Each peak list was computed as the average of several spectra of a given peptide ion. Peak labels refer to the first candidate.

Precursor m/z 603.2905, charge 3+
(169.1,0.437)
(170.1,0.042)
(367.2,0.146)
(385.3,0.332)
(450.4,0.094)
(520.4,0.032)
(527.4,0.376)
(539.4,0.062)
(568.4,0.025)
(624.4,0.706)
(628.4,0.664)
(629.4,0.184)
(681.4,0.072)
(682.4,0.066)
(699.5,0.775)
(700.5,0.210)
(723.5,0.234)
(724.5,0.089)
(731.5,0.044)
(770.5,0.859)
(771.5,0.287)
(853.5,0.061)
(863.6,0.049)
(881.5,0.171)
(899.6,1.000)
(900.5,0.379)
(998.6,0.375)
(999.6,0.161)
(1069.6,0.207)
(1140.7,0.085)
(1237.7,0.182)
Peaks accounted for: y4 527.4, y5 628.4, y6 699.5, y7 770.5, y8 899.6, y8++ 450.4, y9 998.6, y10 1069.6, y11 1140.7, y12 1237.7, y6-H2O 681.4, y8-H2O 881.5, b2-H2O 169.1, y5 13C 629.4, y6 13C 700.5, y7 13C 771.5, y8 13C 900.5, y9 13C 999.6
Proposed sequence: ADPAESPAAVEAATTNHR
Match confidence: 99%
Lower-ranked matches: none found
Calculated mass: 1806.8497 Da | Matched intensity: 78% | Cleavages seen: 9 of 17 | Residues whose order the peaks leave open: A1-S6, T15-R18

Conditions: Biological source: Zea mays. Fragmentation technique: HCD. Expect fragment mass errors of up to 0.5 m/z.